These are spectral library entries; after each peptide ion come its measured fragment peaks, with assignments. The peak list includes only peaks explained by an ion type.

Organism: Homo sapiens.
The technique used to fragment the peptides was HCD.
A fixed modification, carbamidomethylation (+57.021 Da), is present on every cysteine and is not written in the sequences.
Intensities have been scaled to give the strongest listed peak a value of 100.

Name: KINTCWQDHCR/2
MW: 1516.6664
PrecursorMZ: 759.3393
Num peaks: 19
110.071 12 imm(H)
133.043 15 imm(C(cam))
175.118 31 y1
472.209 100 y3
581.723 11 y8^2+
587.235 23 y4
629.738 10 y9-H2O^2+
638.751 67 y9^2+
695.286 11 y10^2+
715.289 25 y5
750.345 9 precursor-H2O^2+
750.831 68 precursor-NH3^2+
901.359 34 y6
1046.455 14 b8
1061.399 27 y7
1162.433 41 y8
1259.457 13 y9-NH3
1276.498 77 y9
1389.555 16 y10
Conf.: confident

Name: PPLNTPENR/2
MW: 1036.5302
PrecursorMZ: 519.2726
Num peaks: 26
158.093 6 y1-NH3
175.119 29 y1
183.149 56 int. PL-CO
195.113 8 b2
211.144 22 int. PL
272.136 6 y2-NH3
289.162 30 y2
308.197 6 b3
325.187 11 int. PLN
422.240 10 b4
426.233 7 int. PLNT
461.740 10 y8-H2O^2+
462.232 9 y8-NH3^2+
470.746 41 y8^2+
498.230 13 y4-NH3
510.759 7 precursor-NH3^2+
515.257 57 y4
523.288 8 b5
616.305 29 y5
712.340 6 y6-H2O
713.320 10 y6-NH3
730.348 100 y6
749.382 7 b7
826.407 8 y7-NH3
843.432 66 y7
940.485 87 y8
Conf.: confident

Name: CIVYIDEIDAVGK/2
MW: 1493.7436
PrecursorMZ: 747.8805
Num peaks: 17
136.076 100 imm(Y)
186.123 5 y2-H2O
201.124 15 int. ID-CO
204.135 22 y2
229.120 7 int. ID
249.160 19 int. YI-CO
263.140 5 int. VY
277.156 5 int. YI
303.202 6 y3
358.162 5 int. IDE
374.241 6 y4
489.268 16 y5
602.347 9 y6
731.391 7 y7
846.419 88 y8
959.507 54 y9
1122.553 22 y10
Conf.: confident

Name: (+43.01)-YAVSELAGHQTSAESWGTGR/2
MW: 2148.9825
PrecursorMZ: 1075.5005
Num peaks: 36
175.119 9 y1
179.082 12 a1
195.088 7 int. GH
207.076 32 b1
266.125 8 int. HQ
278.114 100 b2
349.187 9 a3
377.182 72 b3
390.209 22 y4
446.203 26 b4-H2O
464.214 13 b4
575.246 33 b5-H2O
576.290 12 y5
593.257 9 b5
658.802 18 y12^2+
663.321 34 y6
687.312 9 y13^2+
706.339 8 b6
722.831 7 y14^2+
779.373 12 y15^2+
792.363 10 y7
863.400 11 y8
887.410 13 y17^2+
950.432 28 y9
972.462 15 y19^2+
1051.480 46 y10
1066.988 10 precursor-NH3^2+
1161.524 8 y11-H2O
1162.516 12 y11-NH3
1179.538 44 y11
1316.598 27 y12
1373.618 75 y13
1444.657 65 y14
1557.739 23 y15
1686.780 10 y16
1773.815 29 y17
Conf.: confident